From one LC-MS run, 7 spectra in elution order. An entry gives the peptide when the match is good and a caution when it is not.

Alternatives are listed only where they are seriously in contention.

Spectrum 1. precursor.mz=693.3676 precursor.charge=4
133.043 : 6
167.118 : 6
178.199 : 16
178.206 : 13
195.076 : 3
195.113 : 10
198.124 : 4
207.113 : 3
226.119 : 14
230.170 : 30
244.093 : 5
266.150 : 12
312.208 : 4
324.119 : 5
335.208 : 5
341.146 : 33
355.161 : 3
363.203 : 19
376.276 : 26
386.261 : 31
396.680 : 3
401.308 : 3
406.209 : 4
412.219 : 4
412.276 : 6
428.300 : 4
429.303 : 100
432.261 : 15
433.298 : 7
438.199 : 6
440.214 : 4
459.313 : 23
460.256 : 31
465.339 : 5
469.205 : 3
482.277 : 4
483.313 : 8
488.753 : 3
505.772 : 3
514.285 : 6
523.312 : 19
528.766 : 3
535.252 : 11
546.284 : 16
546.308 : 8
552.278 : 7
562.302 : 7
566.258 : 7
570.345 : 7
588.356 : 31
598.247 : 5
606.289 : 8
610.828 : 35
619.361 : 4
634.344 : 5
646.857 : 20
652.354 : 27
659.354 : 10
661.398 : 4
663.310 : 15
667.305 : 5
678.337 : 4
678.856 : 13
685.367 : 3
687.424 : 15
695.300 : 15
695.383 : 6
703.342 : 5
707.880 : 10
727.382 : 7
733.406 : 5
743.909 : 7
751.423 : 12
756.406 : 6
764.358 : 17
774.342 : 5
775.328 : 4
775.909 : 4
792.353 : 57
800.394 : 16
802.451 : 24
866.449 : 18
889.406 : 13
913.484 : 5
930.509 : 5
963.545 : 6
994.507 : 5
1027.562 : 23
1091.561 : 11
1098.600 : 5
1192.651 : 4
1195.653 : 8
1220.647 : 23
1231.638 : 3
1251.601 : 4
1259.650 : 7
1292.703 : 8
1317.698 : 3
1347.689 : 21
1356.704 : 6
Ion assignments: 230.17 = intact tag, 244.09 = int GGE, 266.15 = int PPA, 312.21 = b4(2+), 341.15 = int PQD, 355.16 = int QEP, 363.20 = int PPPA, 376.28 = y1, 401.31 = a2, 406.21 = int PPPGG, 412.28 = b2-NH3, 429.30 = b2, 438.20 = int PPGGE, 440.21 = int PQDV, 459.31 = y2-CH4SO, 460.26 = int PPPPA, 469.21 = int PGGEQ, 482.28 = b8(2+), 488.75 = y6-H2O(2+), 514.29 = y7-CH4SO(2+), 523.31 = y2, 535.25 = int PPPGGE, 546.28 = y7(2+), 546.31 = b9(2+), 566.26 = int PPGGEQ, 588.36 = y3-CH4SO, 598.25 = int PGGEQE, 606.29 = int PPAPQD, 610.83 = b10(2+), 634.34 = y3-H2O, 646.86 = y10-CH4SO(2+), 652.35 = y3, 659.35 = b11(2+), 678.86 = y10(2+), 687.42 = y4-CH4SO, 695.38 = y11-CH4SO(2+), 707.88 = b12(2+), 727.38 = y11(2+), 733.41 = y4-H2O, 743.91 = y12-CH4SO(2+), 751.42 = y4, 756.41 = b13(2+), 775.91 = y12(2+), 802.45 = y5-CH4SO, 866.45 = y5, 930.51 = y6-CH4SO, 963.55 = b8, 994.51 = y6, 1027.56 = y7-CH4SO, 1091.56 = y7, 1098.60 = y8-CH4SO, 1192.65 = a10, 1195.65 = y9-CH4SO, 1220.65 = b10, 1259.65 = y9, 1292.70 = y10-CH4SO, 1317.70 = b11, 1356.70 = y10
Putative peptide: AK(tmt)PPPGGEQEPPPPAPQDVEM(ox)K(tmt)
Assignment confidence: 99%

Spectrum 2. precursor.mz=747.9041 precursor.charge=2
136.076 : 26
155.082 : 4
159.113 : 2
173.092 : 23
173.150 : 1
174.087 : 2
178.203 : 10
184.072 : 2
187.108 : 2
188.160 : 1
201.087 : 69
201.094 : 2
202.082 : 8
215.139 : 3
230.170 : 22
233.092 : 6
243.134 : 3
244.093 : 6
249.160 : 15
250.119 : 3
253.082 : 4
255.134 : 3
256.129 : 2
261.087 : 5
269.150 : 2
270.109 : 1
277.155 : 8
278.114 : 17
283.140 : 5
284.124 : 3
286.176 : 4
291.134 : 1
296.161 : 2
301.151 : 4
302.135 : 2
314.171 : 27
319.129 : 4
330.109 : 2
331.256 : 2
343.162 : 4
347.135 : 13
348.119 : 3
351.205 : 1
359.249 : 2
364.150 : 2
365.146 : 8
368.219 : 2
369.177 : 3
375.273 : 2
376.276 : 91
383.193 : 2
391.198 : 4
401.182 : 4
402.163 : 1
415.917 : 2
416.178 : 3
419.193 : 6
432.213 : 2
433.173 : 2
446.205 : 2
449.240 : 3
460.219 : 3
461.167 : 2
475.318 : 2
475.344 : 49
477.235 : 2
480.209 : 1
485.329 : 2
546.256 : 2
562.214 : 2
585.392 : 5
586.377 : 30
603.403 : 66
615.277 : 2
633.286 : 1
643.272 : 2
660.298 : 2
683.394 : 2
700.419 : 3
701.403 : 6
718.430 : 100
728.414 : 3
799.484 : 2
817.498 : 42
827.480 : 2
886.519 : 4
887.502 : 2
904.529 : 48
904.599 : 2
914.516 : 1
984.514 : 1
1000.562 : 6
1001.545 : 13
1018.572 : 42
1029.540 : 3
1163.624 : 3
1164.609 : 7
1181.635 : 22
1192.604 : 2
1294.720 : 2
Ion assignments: 136.08 = imm(Y), 159.11 = int SV-CO, 173.09 = a2, 174.09 = int NS-CO, 184.07 = int NS-H2O, 187.11 = int SV, 201.09 = b2, 202.08 = int NS, 215.14 = int EI-CO, 230.17 = intact tag, 243.13 = int EI, 244.09 = int DQ, 249.16 = int IY-CO, 250.12 = int YN-CO, 277.16 = int IY, 278.11 = int YN, 283.14 = int NSV-H2O, 284.12 = int SVD-H2O, 286.18 = a3, 296.16 = b3-H2O, 301.15 = int NSV, 302.14 = int SVD, 314.17 = b3, 343.16 = int VDQ, 347.14 = int YNS-H2O, 359.25 = y1-NH3, 365.15 = int YNS, 376.28 = y1, 391.20 = int IYN, 416.18 = int NSVD, 449.24 = a4, 475.34 = y2, 477.24 = b4, 585.39 = y3-H2O, 586.38 = y3-NH3, 603.40 = y3, 660.30 = b6-H2O, 700.42 = y4-H2O, 701.40 = y4-NH3, 718.43 = y4, 799.48 = y5-H2O, 817.50 = y5, 886.52 = y6-H2O, 887.50 = y6-NH3, 904.53 = y6, 1000.56 = y7-H2O, 1001.55 = y7-NH3, 1018.57 = y7, 1163.62 = y8-H2O, 1164.61 = y8-NH3, 1181.64 = y8, 1294.72 = y9
Putative peptide: AEIYNSVDQVK(tmt)
Assignment confidence: 99%

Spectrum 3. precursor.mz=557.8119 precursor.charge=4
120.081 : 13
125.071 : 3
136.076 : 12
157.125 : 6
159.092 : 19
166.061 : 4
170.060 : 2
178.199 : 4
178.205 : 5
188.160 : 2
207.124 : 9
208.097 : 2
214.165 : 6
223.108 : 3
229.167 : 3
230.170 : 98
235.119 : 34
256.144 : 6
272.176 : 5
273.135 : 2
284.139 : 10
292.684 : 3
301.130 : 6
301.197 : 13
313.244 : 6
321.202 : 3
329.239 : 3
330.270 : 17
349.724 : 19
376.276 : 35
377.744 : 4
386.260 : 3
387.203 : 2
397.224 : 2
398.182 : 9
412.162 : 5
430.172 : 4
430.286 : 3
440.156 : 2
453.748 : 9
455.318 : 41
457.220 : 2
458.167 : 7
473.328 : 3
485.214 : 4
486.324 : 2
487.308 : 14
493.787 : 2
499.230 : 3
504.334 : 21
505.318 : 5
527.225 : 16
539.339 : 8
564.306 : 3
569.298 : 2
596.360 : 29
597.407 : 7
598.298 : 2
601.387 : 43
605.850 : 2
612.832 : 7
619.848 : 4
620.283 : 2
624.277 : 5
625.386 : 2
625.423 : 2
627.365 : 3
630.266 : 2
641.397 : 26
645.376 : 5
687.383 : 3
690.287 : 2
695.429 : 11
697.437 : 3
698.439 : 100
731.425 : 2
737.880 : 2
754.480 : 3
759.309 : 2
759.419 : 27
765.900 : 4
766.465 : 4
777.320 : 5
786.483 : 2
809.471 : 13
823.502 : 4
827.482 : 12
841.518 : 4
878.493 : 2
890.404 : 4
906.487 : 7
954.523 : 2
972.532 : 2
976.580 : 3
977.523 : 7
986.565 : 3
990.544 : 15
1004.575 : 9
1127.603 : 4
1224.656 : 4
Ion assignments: 136.08 = imm(Y), 159.09 = imm(W), 207.12 = int PH-CO, 230.17 = intact tag, 235.12 = int PH, 256.14 = int PW-CO, 273.14 = int HY-CO, 284.14 = int PW, 292.68 = y3-NH3(2+), 301.13 = int HY, 301.20 = y3(2+), 321.20 = b3(2+), 330.27 = a1, 349.72 = y4(2+), 376.28 = y1, 377.74 = b4(2+), 387.20 = int WLS, 397.22 = int PWL, 398.18 = int YPH, 412.16 = int HYE-H2O, 430.17 = int HYE, 455.32 = b2, 485.21 = int SYPH, 486.32 = y2-H2O, 487.31 = y2-NH3, 493.79 = b6-H2O(2+), 504.33 = y2, 527.23 = int PHYE, 564.31 = y7(2+), 601.39 = y3, 612.83 = y8(2+), 619.85 = b8(2+), 624.28 = int PHYEP, 641.40 = b3, 698.44 = y4, 737.88 = y10(2+), 754.48 = b4, 765.90 = b10(2+), 809.47 = y5-H2O, 823.50 = b5-H2O, 827.48 = y5, 841.52 = b5, 972.53 = y6-H2O, 976.58 = a6, 986.57 = b6-H2O, 990.54 = y6, 1004.58 = b6, 1127.60 = y7, 1224.66 = y8
Putative peptide: K(tmt)PWLSYPHYEPPQK(tmt)
Assignment confidence: 95%

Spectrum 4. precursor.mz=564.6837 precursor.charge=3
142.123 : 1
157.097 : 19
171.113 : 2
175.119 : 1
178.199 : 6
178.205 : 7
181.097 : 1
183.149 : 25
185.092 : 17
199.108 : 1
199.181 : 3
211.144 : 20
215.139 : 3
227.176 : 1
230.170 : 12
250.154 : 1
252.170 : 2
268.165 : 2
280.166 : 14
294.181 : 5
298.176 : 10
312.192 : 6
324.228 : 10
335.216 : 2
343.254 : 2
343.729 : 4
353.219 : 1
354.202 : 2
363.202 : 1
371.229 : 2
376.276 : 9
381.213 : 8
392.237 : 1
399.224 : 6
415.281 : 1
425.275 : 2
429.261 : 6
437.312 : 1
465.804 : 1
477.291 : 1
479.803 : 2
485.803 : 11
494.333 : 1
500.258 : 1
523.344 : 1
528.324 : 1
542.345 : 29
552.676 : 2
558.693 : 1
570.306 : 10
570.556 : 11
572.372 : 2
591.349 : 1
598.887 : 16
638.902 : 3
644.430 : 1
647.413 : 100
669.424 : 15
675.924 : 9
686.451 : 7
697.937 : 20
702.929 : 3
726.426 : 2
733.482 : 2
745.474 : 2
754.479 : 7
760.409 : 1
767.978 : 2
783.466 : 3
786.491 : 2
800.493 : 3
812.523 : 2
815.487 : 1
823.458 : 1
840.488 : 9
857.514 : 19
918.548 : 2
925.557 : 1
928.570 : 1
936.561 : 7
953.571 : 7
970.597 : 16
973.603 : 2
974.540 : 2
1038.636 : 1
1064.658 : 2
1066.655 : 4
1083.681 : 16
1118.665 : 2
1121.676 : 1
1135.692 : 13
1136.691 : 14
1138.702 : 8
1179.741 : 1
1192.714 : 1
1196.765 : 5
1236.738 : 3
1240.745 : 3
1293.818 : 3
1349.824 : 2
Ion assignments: 157.10 = a2, 171.11 = int LG, 181.10 = int TP-H2O, 183.15 = int PL-CO, 185.09 = b2, 199.11 = int TP, 199.18 = int IL-CO, 211.14 = int PL, 215.14 = int LT, 227.18 = int IL, 230.17 = intact tag, 280.17 = b3-H2O, 294.18 = int PLT-H2O, 298.18 = b3, 312.19 = int PLT, 324.23 = int PIL, 335.22 = y4-NH3(2+), 343.73 = y4(2+), 371.23 = a4, 376.28 = y1, 381.21 = b4-H2O, 392.24 = y5-NH3(2+), 399.22 = b4, 425.28 = int LTPI, 429.26 = y6(2+), 437.31 = int PILL, 477.29 = y7-NH3(2+), 485.80 = y7(2+), 494.33 = int PILLG, 542.35 = y8(2+), 572.37 = y3-NH3, 591.35 = b6-H2O, 598.89 = y9(2+), 638.90 = y10-NH3(2+), 647.41 = y10(2+), 669.42 = y4-NH3, 686.45 = y4, 697.94 = y11(2+), 745.47 = y12-H2O(2+), 754.48 = y12(2+), 783.47 = y5-NH3, 800.49 = y5, 840.49 = y6-NH3, 857.51 = y6, 953.57 = y7-NH3, 970.60 = y7, 1066.66 = y8-NH3, 1083.68 = y8, 1179.74 = y9-NH3, 1196.77 = y9, 1293.82 = y10
Putative peptide: SPLTPILLGNPGRK(tmt)
Assignment confidence: 99%

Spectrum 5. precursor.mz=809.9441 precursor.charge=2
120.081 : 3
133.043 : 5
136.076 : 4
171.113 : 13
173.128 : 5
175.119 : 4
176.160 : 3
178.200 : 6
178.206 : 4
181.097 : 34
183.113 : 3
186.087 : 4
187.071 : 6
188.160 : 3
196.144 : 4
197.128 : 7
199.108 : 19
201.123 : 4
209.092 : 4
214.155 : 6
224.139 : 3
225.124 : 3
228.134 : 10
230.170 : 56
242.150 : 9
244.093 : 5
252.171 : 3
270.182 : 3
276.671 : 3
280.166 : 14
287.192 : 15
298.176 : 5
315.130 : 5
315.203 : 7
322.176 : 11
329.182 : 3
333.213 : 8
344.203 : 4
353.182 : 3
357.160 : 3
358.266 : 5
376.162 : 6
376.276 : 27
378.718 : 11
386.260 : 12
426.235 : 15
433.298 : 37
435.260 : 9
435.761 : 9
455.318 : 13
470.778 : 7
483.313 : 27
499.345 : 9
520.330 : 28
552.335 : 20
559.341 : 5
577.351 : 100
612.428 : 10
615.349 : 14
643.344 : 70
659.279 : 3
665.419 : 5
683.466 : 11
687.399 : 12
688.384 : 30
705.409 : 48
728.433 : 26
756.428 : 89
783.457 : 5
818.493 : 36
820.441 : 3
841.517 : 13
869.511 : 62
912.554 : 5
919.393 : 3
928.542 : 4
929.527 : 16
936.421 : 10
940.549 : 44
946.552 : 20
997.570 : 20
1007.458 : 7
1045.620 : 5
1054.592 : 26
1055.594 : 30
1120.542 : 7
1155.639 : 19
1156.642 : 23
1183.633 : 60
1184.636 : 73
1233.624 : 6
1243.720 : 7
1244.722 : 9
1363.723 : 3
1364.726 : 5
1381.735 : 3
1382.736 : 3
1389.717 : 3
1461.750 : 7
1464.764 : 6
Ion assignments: 136.08 = imm(Y), 175.12 = y1, 230.17 = intact tag, 287.19 = b1, 358.27 = a2, 376.16 = y2-NH3, 386.26 = b2, 499.35 = b3, 612.43 = b4, 659.28 = y5-NH3, 683.47 = b5, 919.39 = y7-NH3, 936.42 = y7, 1007.46 = y8, 1120.54 = y9, 1233.62 = y10
Putative peptide: (tmt)-GVILAPYGPEW(diox)R
Assignment confidence: 40%

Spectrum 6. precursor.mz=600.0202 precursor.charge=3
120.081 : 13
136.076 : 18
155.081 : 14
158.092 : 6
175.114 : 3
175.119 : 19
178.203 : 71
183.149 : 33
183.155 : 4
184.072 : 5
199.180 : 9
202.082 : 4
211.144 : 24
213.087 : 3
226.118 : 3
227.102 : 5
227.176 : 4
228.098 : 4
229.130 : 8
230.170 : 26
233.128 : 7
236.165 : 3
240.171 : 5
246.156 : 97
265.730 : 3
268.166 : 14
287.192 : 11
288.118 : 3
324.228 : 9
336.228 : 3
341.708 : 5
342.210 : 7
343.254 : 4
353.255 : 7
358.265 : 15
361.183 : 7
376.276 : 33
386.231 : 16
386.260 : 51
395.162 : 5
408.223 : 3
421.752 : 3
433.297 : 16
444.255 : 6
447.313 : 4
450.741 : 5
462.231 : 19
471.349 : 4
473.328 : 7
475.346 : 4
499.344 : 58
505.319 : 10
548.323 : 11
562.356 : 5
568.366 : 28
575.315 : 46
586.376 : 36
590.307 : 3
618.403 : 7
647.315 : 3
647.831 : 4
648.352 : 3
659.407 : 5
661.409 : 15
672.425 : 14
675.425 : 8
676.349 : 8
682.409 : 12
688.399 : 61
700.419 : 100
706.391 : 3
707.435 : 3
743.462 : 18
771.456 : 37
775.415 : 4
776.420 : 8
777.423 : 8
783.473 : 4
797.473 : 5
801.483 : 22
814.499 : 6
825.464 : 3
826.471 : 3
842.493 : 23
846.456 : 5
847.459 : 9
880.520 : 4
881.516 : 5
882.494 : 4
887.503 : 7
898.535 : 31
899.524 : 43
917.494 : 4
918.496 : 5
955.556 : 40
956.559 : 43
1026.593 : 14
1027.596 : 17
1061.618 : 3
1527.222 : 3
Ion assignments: 155.08 = int GP, 158.09 = y1-NH3, 175.12 = y1, 183.15 = int PL-CO, 184.07 = int SN-H2O, 199.18 = int LL-CO, 202.08 = int SN, 211.14 = int PL, 226.12 = int AGP, 227.18 = int LL, 229.13 = y2-NH3, 230.17 = intact tag, 246.16 = y2, 268.17 = int GPL, 287.19 = b1, 288.12 = int TDA, 324.23 = int PLL, 358.27 = a2, 361.18 = y3, 386.26 = b2, 462.23 = y4, 471.35 = a3, 499.34 = b3, 568.37 = b4-H2O, 575.32 = y5, 586.38 = b4, 672.43 = a5, 682.41 = b5-H2O, 688.40 = y6, 700.42 = b5, 743.46 = a6, 771.46 = b6, 783.47 = y7-H2O, 801.48 = y7, 814.50 = a7, 825.46 = b7-NH3, 826.47 = b7-NH3 13C, 842.49 = b7, 880.52 = y8-H2O, 881.52 = y8-H2O 13C, 882.49 = b8-NH3, 898.54 = y8, 955.56 = y9, 956.56 = y9 13C, 1026.59 = y10, 1027.60 = y10 13C
Putative peptide: (tmt)-GVLSNAAGPLLLTDAR as its M+1 isotope
Assignment confidence: 99%

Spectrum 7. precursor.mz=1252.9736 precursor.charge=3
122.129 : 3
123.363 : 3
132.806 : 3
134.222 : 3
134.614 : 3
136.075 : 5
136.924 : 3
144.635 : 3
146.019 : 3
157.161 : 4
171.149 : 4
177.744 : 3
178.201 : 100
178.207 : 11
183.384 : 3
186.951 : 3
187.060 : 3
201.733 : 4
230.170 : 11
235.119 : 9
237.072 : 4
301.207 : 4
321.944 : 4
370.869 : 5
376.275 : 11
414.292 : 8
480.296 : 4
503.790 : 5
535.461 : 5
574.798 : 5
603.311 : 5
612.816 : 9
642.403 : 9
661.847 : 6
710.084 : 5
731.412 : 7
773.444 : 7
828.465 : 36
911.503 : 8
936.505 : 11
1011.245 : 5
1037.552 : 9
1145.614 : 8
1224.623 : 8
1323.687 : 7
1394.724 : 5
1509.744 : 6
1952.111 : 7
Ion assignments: 136.08 = imm(Y), 230.17 = intact tag, 301.21 = b1, 376.28 = y1, 414.29 = b2, 642.40 = b4, 731.41 = y4, 773.44 = b5, 828.47 = y5, 911.50 = y6-CH4SO, 936.51 = b6, 1037.55 = b7, 1145.61 = y8-CH4SO
Putative peptide: (tmt)-AIIDMYTEGVADLEIMILYYPHM(ox)PPEEK(tmt) as its M+1 isotope
Assignment confidence: 50%
Close rivals: (tmt)-AIIDMYTEGVADLEIM(ox)ILYYPHMPPEEK(tmt) as its M+1 isotope, 35%

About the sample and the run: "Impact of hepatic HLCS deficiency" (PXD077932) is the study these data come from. In terms of species, the sample is from Mus musculus. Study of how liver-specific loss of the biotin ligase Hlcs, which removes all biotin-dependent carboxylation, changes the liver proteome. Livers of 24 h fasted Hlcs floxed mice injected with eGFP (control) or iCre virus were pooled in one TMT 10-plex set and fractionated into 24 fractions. Experimental condition: run type: fraction series; material: liver; genotype: Hlcs floxed; time: 24 h fasted; tmt mix: eGFP-injected control and iCre-injected Hlcs liver knockout; fraction: 10. The peptides come from proteins digested with trypsin. Acquisition details: instrument Orbitrap Fusion Lumos, fragmentation HCD.